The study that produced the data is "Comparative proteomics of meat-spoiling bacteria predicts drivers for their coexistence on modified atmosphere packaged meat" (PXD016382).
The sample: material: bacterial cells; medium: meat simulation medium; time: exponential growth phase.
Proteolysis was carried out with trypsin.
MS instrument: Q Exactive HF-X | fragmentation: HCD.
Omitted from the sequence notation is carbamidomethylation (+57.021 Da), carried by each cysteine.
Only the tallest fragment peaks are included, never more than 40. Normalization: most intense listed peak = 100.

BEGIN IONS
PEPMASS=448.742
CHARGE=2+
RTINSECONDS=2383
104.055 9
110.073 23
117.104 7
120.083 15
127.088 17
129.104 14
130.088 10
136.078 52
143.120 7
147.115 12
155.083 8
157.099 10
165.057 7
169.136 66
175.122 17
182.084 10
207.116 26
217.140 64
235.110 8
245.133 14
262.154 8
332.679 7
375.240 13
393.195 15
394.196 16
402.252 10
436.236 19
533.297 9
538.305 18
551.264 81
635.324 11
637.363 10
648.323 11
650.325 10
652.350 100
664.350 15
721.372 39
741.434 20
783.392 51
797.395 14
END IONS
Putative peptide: IMNYLSR, 99%
Molecular formula: C39H65N11O11S; Bond coverage: 6 of 6; Protein: RNA-binding transcriptional accessory protein (CKN69_05935, A0A2R8A344); Residues: 251-257; Stretches of unproven order: none
Matched peaks: 175.12 is y1 | 262.15 is y2 | 375.24 is y3 | 538.31 is y4 | 652.35 is y5 | 783.39 is y6 | 245.13 is b2 | 217.14 is a2 | 104.06 is imm(M) | 136.08 is imm(Y)